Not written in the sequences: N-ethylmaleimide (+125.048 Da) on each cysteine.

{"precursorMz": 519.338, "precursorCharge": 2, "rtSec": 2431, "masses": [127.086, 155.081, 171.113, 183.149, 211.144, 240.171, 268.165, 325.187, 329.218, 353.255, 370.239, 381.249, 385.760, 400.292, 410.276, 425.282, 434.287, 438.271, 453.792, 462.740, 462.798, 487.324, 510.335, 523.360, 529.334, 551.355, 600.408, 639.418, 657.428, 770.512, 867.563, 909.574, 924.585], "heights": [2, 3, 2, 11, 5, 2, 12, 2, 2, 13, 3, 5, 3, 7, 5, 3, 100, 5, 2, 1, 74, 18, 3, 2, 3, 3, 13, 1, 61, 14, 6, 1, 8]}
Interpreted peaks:
171.113 b_2
183.149 int IP-CO
211.144 int IP
240.171 a_3
268.165 b_3
329.218 y_6^2+
353.255 a_4
381.249 b_4
385.760 y_7^2+
434.287 y_8^2+
510.335 precursor-H2O^2+
657.428 y_6
770.512 y_7
867.563 y_8
Best match: GIPLLVLANK
ID confidence: 0.85
Other possibilities: -
Modified residues: none | Chemical formula: C49H88N12O12 | Bond coverage: 3 of 9 | Measured neutral mass: 1036.661 Da | Residues the ladder does not order: G1-I2, L5-K10

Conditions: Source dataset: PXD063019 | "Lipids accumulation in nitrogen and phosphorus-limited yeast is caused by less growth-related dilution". The study covers Yarrowia lipolytica and Rhodotorula toruloides. Sample details: strain: IFO0880; material: cells; method: label-free data-dependent acquisition, Orbitrap Fusion Lumos. Proteolysis: trypsin. Ion dissociation was performed by HCD.